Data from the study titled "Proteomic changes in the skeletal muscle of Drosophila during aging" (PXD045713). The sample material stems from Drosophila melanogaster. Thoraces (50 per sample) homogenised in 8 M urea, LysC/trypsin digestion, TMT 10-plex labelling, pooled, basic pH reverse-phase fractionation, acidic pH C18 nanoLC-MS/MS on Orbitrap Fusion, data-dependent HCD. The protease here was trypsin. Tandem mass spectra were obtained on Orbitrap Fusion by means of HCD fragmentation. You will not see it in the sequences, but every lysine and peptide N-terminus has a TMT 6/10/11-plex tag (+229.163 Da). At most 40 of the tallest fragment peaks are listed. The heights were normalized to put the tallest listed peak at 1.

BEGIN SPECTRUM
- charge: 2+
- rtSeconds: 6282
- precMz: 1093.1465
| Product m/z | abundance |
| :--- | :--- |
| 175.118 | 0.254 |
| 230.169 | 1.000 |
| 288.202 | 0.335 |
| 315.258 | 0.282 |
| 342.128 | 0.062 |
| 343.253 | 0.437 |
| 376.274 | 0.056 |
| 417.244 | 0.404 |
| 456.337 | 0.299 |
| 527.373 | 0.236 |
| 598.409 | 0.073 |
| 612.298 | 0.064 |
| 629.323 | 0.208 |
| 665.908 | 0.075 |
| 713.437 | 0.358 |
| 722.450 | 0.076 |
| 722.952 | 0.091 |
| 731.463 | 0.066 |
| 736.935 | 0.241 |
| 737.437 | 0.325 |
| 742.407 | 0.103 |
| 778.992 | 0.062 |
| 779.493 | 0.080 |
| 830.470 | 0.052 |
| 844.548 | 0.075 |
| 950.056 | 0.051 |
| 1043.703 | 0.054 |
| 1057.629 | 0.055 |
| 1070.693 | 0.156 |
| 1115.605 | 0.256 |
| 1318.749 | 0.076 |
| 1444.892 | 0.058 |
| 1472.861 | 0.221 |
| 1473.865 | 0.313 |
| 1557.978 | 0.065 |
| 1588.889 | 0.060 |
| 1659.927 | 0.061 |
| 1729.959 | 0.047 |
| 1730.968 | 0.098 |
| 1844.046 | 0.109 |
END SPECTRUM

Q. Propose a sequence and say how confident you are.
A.
1) ILAADKPYILPDELR (0.99)

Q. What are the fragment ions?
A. 175.118 (y1), 230.169 (cleaved tag), 288.202 (y2), 315.258 (a1), 342.128 (internal-PDE), 343.253 (b1), 417.244 (y3), 456.337 (b2), 527.373 (b3), 598.409 (b4), 612.298 (y5-NH3), 629.323 (y5), 665.908 (b8²⁺), 713.437 (b5), 722.450 (b9²⁺), 722.952 (b9²⁺+i), 731.463 (internal-KPYI), 736.935 (y10²⁺), 737.437 (y10²⁺+i), 742.407 (y6), 778.992 (b10²⁺), 779.493 (b10²⁺+i), 1070.693 (b6), 1115.605 (y9), 1472.861 (y10), 1473.865 (y10+i), 1729.959 (y13)

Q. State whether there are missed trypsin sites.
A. No, none.